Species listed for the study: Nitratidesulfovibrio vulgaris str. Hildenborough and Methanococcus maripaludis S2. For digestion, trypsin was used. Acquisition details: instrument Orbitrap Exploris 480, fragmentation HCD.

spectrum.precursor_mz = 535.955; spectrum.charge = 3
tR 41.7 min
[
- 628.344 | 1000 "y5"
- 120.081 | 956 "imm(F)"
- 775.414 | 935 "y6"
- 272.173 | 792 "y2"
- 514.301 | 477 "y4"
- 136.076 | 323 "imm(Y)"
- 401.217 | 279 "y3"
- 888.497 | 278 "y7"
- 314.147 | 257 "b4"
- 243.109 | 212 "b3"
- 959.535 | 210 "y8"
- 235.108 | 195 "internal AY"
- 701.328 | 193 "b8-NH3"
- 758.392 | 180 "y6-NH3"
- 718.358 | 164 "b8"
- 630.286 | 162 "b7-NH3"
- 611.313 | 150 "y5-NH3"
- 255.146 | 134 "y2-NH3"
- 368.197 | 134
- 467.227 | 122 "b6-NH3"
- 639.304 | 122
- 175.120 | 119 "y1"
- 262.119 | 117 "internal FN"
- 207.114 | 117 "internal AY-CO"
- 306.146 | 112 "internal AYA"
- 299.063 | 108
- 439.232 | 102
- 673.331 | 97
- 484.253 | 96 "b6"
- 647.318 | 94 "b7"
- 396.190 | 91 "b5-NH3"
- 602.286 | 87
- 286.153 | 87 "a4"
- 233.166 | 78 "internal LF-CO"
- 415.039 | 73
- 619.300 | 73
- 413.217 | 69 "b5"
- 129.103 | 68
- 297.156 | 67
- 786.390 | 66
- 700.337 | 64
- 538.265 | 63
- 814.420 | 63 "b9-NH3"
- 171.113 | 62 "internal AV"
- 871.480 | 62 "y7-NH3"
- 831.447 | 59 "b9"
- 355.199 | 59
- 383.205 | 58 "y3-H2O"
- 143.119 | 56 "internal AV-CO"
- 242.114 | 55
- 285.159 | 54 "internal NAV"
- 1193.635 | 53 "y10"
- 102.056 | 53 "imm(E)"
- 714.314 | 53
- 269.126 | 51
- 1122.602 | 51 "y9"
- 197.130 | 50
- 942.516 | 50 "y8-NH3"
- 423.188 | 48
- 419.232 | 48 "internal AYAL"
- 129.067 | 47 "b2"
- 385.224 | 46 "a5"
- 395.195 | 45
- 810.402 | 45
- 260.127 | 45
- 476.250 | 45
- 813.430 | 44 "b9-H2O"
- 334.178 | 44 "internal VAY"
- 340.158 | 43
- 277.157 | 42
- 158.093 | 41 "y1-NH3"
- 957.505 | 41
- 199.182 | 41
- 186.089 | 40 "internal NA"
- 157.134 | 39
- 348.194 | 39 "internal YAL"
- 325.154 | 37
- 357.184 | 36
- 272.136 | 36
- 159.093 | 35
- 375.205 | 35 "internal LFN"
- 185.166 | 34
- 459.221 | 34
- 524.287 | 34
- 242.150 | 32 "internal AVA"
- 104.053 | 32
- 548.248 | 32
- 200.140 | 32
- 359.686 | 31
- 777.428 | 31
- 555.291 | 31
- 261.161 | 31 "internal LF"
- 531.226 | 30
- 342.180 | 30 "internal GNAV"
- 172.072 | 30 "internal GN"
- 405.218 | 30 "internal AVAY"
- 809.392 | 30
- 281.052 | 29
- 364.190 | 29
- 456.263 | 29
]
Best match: AGNAVAYALFNLEPR
Conf.: 99%
Modifications: none
Formula: C73H112N20O21
Monoisotopic mass: 1604.8311 Da
Explained intensity: 79%
Observed mass: 1604.843 Da
Residues the ladder does not order: A1-G2